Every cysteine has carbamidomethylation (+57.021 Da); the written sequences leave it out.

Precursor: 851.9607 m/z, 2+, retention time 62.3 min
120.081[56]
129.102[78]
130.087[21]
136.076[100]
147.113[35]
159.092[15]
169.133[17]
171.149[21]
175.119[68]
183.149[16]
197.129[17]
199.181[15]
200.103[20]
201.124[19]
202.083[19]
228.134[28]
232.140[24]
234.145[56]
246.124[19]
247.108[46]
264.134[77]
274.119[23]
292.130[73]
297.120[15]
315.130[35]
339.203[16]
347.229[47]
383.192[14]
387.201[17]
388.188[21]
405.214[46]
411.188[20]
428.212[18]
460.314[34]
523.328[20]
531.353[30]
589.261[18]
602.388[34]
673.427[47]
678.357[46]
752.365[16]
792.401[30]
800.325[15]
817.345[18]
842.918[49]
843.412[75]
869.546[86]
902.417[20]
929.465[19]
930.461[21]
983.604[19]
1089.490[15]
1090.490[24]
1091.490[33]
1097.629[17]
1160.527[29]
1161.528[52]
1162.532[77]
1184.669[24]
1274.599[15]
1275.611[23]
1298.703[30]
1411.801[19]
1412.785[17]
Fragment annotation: 129.102 [y1-H2O] | 130.087 [y1-NH3] | 136.076 [imm(Y)] | 147.113 [y1] | 169.133 [internal PV-CO] | 197.129 [internal PV] | 201.124 [internal LS] | 202.083 [internal NS] | 228.134 [internal LN] | 234.145 [y2] | 264.134 [a2] | 274.119 [b2-H2O] | 292.130 [b2] | 339.203 [internal PVAA] | 347.229 [y3] | 387.201 [b3-H2O] | 388.188 [b3-NH3] | 405.214 [b3] | 460.314 [y4] | 523.328 [internal PVAAAL] | 531.353 [y5] | 589.261 [b5-NH3] | 602.388 [y6] | 673.427 [y7] | 817.345 [b7-NH3] | 869.546 [y9] | 1097.629 [y11] | 1184.669 [y12] | 1298.703 [y13] | 1411.801 [y14]
Best candidate: QYLNSNNPVAAALLSK (99%)
Mass error: +1.1 ppm; Bond coverage: 12 of 15; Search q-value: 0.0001; Observed mass: 1701.907 Da; Order taken from the database: Q1-Y2, P8-V9

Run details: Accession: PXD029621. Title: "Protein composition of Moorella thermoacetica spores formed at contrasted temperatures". The specimen is from Moorella thermoacetica ATCC 39073. Conditions of this sample: strain: ATCC 39073; material: spores; treatment: sporulation at 55 °C; medium: meat liver agar; extract: total spore protein extract. Peptides were produced with trypsin as the protease. Spectra were acquired by HCD fragmentation; the instrument was Exactive Plus.